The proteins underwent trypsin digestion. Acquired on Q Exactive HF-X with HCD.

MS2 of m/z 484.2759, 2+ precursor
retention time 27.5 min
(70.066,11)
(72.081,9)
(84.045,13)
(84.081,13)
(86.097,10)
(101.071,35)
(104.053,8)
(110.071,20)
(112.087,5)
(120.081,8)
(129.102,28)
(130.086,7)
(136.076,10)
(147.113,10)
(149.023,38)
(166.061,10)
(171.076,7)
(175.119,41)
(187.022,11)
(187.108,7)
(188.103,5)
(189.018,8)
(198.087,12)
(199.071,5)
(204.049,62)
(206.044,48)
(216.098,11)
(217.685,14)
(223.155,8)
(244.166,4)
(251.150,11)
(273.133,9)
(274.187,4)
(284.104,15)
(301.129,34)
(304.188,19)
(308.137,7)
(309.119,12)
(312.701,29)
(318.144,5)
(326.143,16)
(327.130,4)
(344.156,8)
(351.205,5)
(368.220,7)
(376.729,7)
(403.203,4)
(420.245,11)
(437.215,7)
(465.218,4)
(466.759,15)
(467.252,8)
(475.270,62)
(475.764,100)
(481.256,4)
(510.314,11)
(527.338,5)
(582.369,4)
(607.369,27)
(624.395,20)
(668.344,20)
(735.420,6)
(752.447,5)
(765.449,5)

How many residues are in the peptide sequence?
It contains 8 residues.

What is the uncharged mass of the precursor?
Neutral mass: 966.537 Da; formula: (m/z − 1.00728) × 2.

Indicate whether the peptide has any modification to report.
Negative.

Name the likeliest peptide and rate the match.
QSQPPRVR
Confidence: 0.99
Alternatives: none

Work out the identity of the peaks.
175.12 y1 +R, 274.19 y2 +V, 527.34 y4 +PR, 624.40 y5 +P, 312.70 y5²⁺, 752.45 y6 +Q, 376.73 y6²⁺, 420.25 y7²⁺ +S, 216.10 b2 +QS, 344.16 b3 +Q, 510.31 y4-NH3, 607.37 y5-NH3, 304.19 y5-NH3²⁺, 735.42 y6-NH3, 368.22 y6-NH3²⁺, 198.09 b2-H2O, 199.07 b2-NH3, 326.14 b3-H2O, 327.13 b3-NH3, 101.07 a1, 188.10 a2, 475.27 parent-H2O²⁺, 475.76 parent-NH3²⁺, 70.07 imm. P, 72.08 imm. V, 84.05 imm. Q-NH3, 112.09 imm. R-NH3

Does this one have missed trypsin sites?
1 missed, following R6.

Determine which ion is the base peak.
The ion parent-NH3²⁺ gives the peak at m/z 475.764; it corresponds to the whole peptide after loss of ammonia.